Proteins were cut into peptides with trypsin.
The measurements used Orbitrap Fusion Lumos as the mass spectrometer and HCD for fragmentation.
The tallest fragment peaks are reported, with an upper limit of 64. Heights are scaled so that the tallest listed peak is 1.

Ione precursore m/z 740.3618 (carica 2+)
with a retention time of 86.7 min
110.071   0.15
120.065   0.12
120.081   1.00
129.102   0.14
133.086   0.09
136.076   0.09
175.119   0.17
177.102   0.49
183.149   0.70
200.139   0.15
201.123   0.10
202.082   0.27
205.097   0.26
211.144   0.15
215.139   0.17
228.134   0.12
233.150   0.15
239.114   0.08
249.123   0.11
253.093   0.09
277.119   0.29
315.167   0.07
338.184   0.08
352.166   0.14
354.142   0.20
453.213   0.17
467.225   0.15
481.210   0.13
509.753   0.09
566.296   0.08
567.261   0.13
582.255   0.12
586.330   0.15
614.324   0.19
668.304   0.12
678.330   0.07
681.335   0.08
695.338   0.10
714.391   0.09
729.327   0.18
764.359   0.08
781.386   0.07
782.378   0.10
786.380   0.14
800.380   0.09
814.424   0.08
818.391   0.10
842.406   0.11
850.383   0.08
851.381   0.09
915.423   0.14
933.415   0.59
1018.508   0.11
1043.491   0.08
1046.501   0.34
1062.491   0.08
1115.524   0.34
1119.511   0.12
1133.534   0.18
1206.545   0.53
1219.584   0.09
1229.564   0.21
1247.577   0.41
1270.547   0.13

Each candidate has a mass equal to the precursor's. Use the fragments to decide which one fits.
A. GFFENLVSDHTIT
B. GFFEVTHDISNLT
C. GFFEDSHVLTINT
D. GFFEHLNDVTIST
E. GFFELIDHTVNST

Best fit: B
Matched b and y fragment ions: 6 for A, 12 for B, 6 for C, 4 for D and 4 for E.

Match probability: 99%
Annotated peaks:
ion	m/z
y1 +T	120.07
y2 +L	233.15
b2 +GF	205.10
b3 +F	352.17
b4 +E	481.21
b6 +VT	681.34
b7 +H	818.39
b8 +D	933.42
b9 +I	1046.50
b10 +S	1133.53
b10^2	567.26
b11 +N	1247.58
y2-18	215.14
y7-18	781.39
y7-17	782.38
b7-18	800.38
b10-18	1115.52
b11-18	1229.56
a2	177.10
a4	453.21
a9	1018.51
a11	1219.58
internal-NL-28	200.14
internal-VT	201.12
internal-SN	202.08
internal-NL	228.13
internal-TH	239.11
internal-FE-28	249.12
internal-HD	253.09
internal-FE	277.12
internal-ISN	315.17
internal-VTH	338.18
internal-THD	354.14
internal-EVTH	467.23
immonium H	110.07
immonium F	120.08